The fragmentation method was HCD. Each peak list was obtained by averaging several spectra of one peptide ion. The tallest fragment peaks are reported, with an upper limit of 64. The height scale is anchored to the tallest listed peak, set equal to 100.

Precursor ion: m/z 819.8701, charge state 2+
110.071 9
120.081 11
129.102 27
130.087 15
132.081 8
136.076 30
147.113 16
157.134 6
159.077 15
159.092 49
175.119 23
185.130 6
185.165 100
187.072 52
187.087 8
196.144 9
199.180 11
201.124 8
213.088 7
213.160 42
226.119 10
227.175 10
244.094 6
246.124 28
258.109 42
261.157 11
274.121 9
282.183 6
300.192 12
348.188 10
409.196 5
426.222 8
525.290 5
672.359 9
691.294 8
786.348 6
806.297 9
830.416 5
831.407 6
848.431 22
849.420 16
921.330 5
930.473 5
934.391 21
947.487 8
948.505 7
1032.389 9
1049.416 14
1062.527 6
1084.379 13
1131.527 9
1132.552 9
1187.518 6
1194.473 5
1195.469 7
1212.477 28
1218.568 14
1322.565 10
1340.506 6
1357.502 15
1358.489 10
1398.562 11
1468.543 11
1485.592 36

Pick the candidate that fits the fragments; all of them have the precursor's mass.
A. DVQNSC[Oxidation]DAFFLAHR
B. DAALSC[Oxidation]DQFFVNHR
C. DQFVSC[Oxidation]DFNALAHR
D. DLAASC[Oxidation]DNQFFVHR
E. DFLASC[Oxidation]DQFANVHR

B. b and y ions that find a matching peak: 1 for A, 7 for B, 2 for C, 5 for D and 2 for E.

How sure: very strong, 99%
Fragment annotation: {"y1": 175.12, "y3": 426.22, "y4": 525.29, "y5": 672.36, "y7": 947.49, "b2": 187.07, "b3": 258.11, "y3-NH3": 409.20, "a2": 159.08, "imm H": 110.07, "imm F": 120.08, "y7 isotope": 948.51}